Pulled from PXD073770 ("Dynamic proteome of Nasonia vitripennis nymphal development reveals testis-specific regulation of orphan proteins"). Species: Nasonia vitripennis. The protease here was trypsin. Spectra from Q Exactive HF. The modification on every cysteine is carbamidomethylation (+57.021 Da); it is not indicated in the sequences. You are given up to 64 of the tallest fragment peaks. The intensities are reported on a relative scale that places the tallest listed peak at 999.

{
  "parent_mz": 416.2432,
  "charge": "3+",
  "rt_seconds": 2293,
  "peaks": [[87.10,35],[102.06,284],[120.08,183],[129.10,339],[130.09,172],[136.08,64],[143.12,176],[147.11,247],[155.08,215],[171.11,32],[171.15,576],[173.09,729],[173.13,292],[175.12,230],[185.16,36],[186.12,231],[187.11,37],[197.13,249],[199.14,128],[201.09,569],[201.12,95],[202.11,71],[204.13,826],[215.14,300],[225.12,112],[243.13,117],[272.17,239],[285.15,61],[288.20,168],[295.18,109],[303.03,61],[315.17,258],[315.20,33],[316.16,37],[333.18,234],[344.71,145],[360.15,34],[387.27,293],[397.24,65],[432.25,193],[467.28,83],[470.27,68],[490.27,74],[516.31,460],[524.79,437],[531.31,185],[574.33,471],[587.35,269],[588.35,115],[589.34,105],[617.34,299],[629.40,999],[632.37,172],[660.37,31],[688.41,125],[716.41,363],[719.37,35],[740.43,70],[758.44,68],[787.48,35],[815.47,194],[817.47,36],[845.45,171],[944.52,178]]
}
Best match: VVDRFVVVEGK (99%)
PTMs: none; Molecular formula: C57H95N15O16; Calculated monoisotopic mass: 1245.7081 Da; Mass error: -0.3 ppm; Share of listed intensity explained: 46%; Bonds covered: 10 of 10; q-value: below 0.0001; Protein match: SHSP domain-containing protein (100118094, A0A7M7TCA2); Species: Nasonia vitripennis; Neutral mass: 1245.708 Da; Stretches of unproven order: none
Peaks accounted for: 147.11 = y1 | 204.13 = y2 | 333.18 = y3 | 432.25 = y4 | 531.31 = y5 | 467.28 = y8 2+ | 524.79 = y9 2+ | 574.33 = y10 2+ | 199.14 = b2 | 470.27 = b4 | 617.34 = b5 | 716.41 = b6 | 815.47 = b7 | 129.10 = y1-H2O | 130.09 = y1-NH3 | 186.12 = y2-H2O | 187.11 = y2-NH3 | 315.17 = y3-H2O | 171.15 = a2 | 589.34 = a5 | 688.41 = a6 | 787.48 = a7 | 102.06 = imm. E | 120.08 = imm. F
Probable second peptide in the scan: AELEVIR/2 at m/z 415.24, with 175.12 = y1 | 201.09 = b2 | 288.20 = y2 | 387.27 = y3 | 516.31 = y4 | 629.40 = y5 | 758.44 = y6